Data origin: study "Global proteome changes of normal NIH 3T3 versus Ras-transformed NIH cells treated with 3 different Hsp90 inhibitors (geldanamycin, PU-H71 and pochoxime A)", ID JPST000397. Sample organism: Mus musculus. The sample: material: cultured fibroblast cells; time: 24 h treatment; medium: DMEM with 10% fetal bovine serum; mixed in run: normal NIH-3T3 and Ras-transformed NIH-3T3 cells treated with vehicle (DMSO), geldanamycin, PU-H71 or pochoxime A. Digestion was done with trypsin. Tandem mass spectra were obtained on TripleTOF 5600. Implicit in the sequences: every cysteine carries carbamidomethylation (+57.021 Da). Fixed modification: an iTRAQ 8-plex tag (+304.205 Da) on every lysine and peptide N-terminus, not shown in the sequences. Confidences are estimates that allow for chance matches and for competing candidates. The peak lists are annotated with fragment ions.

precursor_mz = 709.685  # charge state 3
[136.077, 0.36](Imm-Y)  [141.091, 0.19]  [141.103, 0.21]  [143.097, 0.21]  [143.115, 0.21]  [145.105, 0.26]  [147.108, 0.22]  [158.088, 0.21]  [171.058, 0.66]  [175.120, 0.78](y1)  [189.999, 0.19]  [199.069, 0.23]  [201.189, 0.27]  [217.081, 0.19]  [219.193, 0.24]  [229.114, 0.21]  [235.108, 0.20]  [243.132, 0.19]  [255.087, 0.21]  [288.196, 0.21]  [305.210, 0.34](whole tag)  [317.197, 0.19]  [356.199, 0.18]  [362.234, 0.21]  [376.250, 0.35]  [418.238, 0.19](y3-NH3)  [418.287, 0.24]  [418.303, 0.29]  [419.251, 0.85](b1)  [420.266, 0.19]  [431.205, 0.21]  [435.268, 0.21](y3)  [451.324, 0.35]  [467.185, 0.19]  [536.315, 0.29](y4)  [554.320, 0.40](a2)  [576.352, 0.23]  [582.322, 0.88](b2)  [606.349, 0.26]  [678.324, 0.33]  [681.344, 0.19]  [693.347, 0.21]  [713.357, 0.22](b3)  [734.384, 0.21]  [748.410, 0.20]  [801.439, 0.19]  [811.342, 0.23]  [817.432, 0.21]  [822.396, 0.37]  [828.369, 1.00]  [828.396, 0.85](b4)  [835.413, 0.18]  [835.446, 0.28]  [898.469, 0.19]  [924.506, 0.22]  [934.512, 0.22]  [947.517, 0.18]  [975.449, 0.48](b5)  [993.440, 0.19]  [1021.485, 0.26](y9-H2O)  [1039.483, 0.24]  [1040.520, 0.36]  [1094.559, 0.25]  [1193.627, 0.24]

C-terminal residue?
R (arginine).

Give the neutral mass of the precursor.
It is 2126.033 Da, since (m/z − 1.00728) × 3 gives that value.

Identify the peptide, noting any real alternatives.
1. NYMDFLDSETATFIR | confident

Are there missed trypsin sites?
None.

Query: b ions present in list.
b1, b2, b3, b4 and b5.

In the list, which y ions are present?
y1, y3 and y4.

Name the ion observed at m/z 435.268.
At m/z 435.268: y3, corresponding to the last 3 residues (FIR), charge 1+.